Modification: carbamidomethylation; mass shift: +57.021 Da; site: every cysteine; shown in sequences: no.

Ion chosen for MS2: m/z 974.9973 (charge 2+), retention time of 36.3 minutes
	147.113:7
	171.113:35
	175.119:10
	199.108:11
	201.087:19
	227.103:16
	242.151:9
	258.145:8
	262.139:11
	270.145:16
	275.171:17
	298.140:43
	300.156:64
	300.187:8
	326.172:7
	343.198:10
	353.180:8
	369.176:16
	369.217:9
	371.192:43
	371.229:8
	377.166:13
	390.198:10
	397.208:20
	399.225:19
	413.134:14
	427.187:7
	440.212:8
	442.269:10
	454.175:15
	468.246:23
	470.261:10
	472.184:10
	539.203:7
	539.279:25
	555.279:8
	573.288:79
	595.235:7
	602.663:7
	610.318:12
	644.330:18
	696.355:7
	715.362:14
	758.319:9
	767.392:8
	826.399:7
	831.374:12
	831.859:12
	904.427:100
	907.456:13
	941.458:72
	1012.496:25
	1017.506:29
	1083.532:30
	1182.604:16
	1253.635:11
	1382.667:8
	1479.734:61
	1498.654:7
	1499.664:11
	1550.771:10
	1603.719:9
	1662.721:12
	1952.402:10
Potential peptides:
1. VAEVAPEAVAAPEAAPVDDK, probability 99%
Mods: none | Precursor mass error: +0.6 ppm | Bond coverage: 16 of 19
Labelled peaks: {"147.113": "y1", "171.113": "b2", "199.108": "int. PE-CO", "201.087": "int. AE", "227.103": "int. PE", "242.151": "int. AVA", "262.139": "y2", "298.140": "int. APE", "300.156": "b3", "369.176": "int. APEA", "371.192": "int. AEVA", "371.229": "a4", "377.166": "y3", "397.208": "int. EVAP", "399.225": "b4", "442.269": "a5", "468.246": "int. PEAVA", "470.261": "b5", "539.279": "int. PEAVAA", "555.279": "y5-H2O", "573.288": "y5", "644.330": "y6", "696.355": "b7", "715.362": "y7", "767.392": "b8", "826.399": "y8-H2O", "941.458": "y9", "1012.496": "y10", "1083.532": "y11", "1182.604": "y12", "1253.635": "y13", "1382.667": "y14", "1479.734": "y15", "1550.771": "y16"}

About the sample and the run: Enzymatic digestion was performed using trypsin. Fragmentation = HCD.